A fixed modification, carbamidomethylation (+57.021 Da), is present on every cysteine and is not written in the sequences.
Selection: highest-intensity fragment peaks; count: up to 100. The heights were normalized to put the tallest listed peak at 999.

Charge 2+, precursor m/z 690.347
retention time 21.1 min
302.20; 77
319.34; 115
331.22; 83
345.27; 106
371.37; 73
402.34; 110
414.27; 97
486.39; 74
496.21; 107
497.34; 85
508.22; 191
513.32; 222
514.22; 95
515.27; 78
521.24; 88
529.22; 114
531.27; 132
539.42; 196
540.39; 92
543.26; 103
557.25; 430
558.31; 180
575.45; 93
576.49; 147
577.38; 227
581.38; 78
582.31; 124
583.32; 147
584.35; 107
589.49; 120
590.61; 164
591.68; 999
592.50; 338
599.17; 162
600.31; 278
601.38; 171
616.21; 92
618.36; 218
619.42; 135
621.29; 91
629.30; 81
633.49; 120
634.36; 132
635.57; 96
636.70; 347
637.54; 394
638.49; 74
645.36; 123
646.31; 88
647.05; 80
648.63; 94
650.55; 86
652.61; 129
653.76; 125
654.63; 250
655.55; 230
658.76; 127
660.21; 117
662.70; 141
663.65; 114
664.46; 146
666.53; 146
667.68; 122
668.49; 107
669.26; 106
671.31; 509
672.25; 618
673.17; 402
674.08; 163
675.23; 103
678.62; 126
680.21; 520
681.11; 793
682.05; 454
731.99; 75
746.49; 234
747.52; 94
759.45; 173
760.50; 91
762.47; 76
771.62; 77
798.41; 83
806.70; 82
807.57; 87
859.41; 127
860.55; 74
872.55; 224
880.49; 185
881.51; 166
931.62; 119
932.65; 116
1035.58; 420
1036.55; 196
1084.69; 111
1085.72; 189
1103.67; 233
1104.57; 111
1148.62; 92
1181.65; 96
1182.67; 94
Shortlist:
* YLDEIQSEGIGR	secure, 99%
Modified residues: none
Bond coverage: 8 of 11
Neutral mass: 1378.679 Da
Residues whose order the peaks leave open: Y1-L2, D3-E4, G11-R12
Fragment annotation: 345.27 y3, 402.34 y4, 531.27 y5, 618.36 y6, 746.49 y7, 859.41 y8, 1103.67 y10, 521.24 b4, 634.36 b5, 762.47 b6, 1035.58 b9, 1148.62 b10, 681.11 precursor-18^2, 747.52 y7 iso1, 860.55 y8 iso1, 1036.55 b9 iso1, 1104.57 y10 iso1

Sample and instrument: The analysed material came from Leishmania infantum. Sample details: material: promastigote cells; genotype: parental Cas9 T7 (untagged control); treatment: anti-myc pull-down, no bait (control); extract: anti-myc immunoprecipitate, on-bead tryptic digest. The protease used was trypsin. The mass spectrometer used was LTQ Orbitrap Velos, with CID as the fragmentation method. Fragment m/z values are accurate only to about 0.5.